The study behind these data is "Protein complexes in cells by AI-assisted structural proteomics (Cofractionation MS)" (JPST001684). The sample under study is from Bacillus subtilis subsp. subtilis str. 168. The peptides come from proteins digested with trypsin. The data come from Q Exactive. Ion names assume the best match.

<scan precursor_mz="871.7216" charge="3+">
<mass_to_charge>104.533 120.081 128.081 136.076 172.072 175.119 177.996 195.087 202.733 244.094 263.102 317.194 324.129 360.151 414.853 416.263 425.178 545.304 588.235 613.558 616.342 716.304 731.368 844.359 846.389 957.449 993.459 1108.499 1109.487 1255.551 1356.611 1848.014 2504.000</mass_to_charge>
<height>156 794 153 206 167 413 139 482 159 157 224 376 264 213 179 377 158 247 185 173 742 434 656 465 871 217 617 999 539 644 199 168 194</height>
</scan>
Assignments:
  120.081 imm F
  136.076 imm Y
  172.072 int. GN
  175.119 y1
  195.087 b2
  244.094 int. NE
  263.102 int. FD
  317.194 y3
  324.129 b3
  416.263 y4
  425.178 b4
  545.304 y5
  588.235 b5
  616.342 y6
  716.304 b6
  731.368 y7
  844.359 b7
  846.389 y8
  957.449 b8
  993.459 y9
  1108.499 y10
  1255.551 y11
  1356.611 y12
Leading candidate: GHETYQQIGNETFDFDDAEVAAR, probability 0.99
Theoretical neutral mass: 2612.1415 Da | Matched intensity: 83% | Bonds covered: 18 of 22 | Source protein: UDP-N-acetylmuramoyl-L-alanyl-D-glutamate--2,6-diaminopimelate ligase (murE, Q03523) | Position in protein: 460-482 | Species: Bacillus subtilis | Order not shown by the fragments: G1-H2, G9-E11